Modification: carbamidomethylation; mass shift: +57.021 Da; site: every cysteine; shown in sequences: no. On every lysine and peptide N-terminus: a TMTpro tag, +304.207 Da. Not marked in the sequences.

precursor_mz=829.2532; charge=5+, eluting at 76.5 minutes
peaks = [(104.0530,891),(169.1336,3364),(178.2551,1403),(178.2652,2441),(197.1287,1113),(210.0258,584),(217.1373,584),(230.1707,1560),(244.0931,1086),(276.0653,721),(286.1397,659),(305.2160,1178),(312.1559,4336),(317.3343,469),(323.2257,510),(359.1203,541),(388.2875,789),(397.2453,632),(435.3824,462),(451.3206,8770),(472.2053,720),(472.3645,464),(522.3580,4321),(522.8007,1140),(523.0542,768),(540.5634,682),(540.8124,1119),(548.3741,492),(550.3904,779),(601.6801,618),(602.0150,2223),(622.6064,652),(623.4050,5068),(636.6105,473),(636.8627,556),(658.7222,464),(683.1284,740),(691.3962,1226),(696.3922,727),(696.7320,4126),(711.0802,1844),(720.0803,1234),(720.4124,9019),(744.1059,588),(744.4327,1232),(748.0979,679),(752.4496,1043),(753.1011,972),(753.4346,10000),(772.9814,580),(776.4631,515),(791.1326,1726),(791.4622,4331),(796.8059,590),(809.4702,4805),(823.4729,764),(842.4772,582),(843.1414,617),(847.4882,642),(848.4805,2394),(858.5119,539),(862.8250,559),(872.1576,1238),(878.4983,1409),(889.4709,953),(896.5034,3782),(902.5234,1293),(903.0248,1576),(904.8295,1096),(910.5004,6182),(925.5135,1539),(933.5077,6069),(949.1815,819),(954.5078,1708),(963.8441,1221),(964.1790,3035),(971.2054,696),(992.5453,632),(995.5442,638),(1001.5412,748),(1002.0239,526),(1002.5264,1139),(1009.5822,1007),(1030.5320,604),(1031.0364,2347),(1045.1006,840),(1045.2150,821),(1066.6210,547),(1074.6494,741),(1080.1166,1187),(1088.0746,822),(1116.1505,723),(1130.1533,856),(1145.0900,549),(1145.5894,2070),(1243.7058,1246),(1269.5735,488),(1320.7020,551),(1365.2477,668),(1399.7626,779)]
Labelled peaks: [(451.3206, "y1 +K"), (522.3580, "y2 +A"), (623.4050, "y3 +T"), (752.4496, "y4 +E"), (809.4702, "y5 +G"), (896.5034, "y6 +S"), (1009.5822, "y7 +L"), (772.9814, "b8²⁺"), (902.5234, "b11²⁺ +GSD"), (602.0150, "b11³⁺"), (658.7222, "b13³⁺ +VA"), (696.7320, "b14³⁺ +N"), (1080.1166, "b15²⁺ +A"), (720.4124, "b15³⁺"), (753.4346, "b16³⁺ +V"), (791.1326, "b17³⁺ +L"), (1243.7058, "b18²⁺ +D"), (848.4805, "b19³⁺ +G"), (872.1576, "b20³⁺ +A"), (1365.2477, "b21²⁺ +D"), (910.5004, "b21³⁺"), (963.8441, "b22³⁺ +C"), (1001.5412, "b23³⁺ +I"), (1045.2150, "b24³⁺ +M"), (791.4622, "y5-H2O"), (878.4983, "y6-H2O"), (244.0931, "internal DGA"), (276.0653, "internal DC"), (286.1397, "internal DVA"), (359.1203, "internal DGAD"), (104.0530, "Imm-M"), (305.2160, "whole tag"), (903.0248, "b11²⁺ M+1"), (964.1790, "b22³⁺ M+1")]
Rank 1: KPRPTRAEGSDVANAVLDGADCIMLSGETAK
Certainty: 99%
PTMs: only the fixed ones
Chemical formula: C157[13C]21H300N44[15N]6O57S2
Calculated mass: 4141.2081 Da
Precursor mass error: +5.2 ppm
Backbone bonds with an ion: 20 of 30
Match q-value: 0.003
Taxon: Mus musculus
Measured neutral mass: 4141.230 Da

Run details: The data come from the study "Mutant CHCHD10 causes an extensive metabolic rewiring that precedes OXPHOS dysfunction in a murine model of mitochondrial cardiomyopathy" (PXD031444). The sample material stems from Mus musculus. Sample details: material: heart. The proteins had been digested by trypsin. These are HCD spectra acquired on Orbitrap Fusion Lumos.